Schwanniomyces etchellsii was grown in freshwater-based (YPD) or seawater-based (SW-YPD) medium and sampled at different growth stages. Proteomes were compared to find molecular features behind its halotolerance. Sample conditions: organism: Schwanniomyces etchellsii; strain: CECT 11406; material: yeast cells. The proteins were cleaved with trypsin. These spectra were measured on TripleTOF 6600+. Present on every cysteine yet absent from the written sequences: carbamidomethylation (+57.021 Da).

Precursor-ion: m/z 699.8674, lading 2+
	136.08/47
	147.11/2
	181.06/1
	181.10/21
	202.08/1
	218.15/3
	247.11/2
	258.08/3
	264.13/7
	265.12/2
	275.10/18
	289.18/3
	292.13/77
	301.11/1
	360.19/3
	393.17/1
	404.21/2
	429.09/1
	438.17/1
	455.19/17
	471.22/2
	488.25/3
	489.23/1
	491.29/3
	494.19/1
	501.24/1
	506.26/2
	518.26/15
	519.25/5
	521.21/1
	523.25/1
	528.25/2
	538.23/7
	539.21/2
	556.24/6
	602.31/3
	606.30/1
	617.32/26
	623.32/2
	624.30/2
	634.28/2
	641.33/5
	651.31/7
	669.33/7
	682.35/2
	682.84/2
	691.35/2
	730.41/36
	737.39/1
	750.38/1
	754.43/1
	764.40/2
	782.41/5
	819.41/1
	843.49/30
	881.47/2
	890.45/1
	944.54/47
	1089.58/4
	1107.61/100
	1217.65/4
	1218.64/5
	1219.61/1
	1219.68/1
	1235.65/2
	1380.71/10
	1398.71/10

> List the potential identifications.
YQYTLIVNDAAK
Estimated probability: 99%

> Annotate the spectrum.
136.08 -> imm. Y | 147.11 -> y(1) | 218.15 -> y(2) | 247.11 -> internal YT-H2O | 264.13 -> a(2) | 265.12 -> internal YT | 275.10 -> b(2)-NH3 | 289.18 -> y(3) | 292.13 -> b(2) | 404.21 -> y(4) | 438.17 -> b(3)-NH3 | 455.19 -> b(3) | 491.29 -> internal YTLI | 501.24 -> y(5)-NH3 | 506.26 -> internal QYTL | 518.26 -> y(5) | 528.25 -> a(4) | 538.23 -> b(4)-H2O | 539.21 -> b(4)-NH3 | 556.24 -> b(4) | 617.32 -> y(6) | 641.33 -> a(5) | 651.31 -> b(5)-H2O | 669.33 -> b(5) | 691.35 -> parent-NH3++ | 730.41 -> y(7) | 764.40 -> b(6)-H2O | 782.41 -> b(6) | 843.49 -> y(8) | 881.47 -> b(7) | 944.54 -> y(9) | 1089.58 -> y(10)-H2O | 1107.61 -> y(10) | 1217.65 -> y(11)-H2O | 1218.64 -> y(11)-NH3 | 1235.65 -> y(11)